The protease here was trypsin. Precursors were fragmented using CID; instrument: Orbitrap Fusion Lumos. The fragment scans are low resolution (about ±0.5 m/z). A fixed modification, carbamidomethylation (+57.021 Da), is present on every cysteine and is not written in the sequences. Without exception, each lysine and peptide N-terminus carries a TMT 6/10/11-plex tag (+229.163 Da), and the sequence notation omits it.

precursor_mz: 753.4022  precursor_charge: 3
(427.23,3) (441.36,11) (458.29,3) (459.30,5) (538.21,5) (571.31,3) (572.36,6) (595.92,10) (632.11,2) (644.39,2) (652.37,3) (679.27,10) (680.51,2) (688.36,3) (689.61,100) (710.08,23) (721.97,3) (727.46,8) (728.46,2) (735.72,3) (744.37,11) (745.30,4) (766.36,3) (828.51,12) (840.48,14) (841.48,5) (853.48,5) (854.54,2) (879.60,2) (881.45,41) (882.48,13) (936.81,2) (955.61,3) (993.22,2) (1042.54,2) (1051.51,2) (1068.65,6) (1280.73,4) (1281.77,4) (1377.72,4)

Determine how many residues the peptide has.
A total of 18 residues.

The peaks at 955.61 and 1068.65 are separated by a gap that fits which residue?
With a residue mass of 113.08, leucine or isoleucine (L/I) matches the gap of 113.04.

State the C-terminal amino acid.
That is arginine (R).

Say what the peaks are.
689.61 → y12^2
881.45 → b6
710.08 → b11^2
840.48 → y7
882.48 → b6 M+1
441.36 → b6^2
744.37 → b5
595.92 → b9^2
727.46 → y6
1068.65 → y9
841.48 → y7 M+1
538.21 → b8^2
853.48 → a6
1280.73 → y11
1377.72 → y12
1281.77 → y11 M+1
745.30 → b5 M+1
766.36 → b12^2
427.23 → b2-18
955.61 → y8
652.37 → b10^2
993.22 → b16^2
879.60 → b14^2
728.46 → y6 M+1
1042.54 → b17^2

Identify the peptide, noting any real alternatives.
SQLGEHPPDLDLPENLVR (0.99)

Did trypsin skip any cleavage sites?
Zero missed sites.

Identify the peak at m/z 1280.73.
The peak at m/z 1280.73 comes from y11, that is, the last 11 residues (PDLDLPENLVR), charge 1+.

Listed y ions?
y6, y7, y8, y9, y11 and y12.

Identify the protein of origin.
Phosphoribosylformylglycinamidine synthase (Pfas, D4AB17), residues 872 to 889.